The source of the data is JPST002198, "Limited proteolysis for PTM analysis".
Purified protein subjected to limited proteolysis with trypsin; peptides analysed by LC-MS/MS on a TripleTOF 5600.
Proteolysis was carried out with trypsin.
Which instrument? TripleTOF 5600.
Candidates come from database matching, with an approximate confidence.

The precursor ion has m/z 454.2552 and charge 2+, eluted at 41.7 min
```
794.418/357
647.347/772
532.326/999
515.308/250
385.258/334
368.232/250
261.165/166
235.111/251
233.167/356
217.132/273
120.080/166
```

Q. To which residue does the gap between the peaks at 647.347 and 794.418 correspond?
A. It works out to 147.071, which fits phenylalanine (F) (residue mass 147.068).

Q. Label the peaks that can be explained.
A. 385.26 y3 +PLR, 532.33 y4 +F, 647.35 y5 +D, 794.42 y6 +F, 368.23 y3-NH3, 233.17 a2, 120.08 immonium F

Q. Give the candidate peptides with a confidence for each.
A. {"IFDFPLR": 0.99}

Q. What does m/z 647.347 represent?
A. For m/z 647.347, the assignment is y5: the last 5 residues (DFPLR), charge 1+.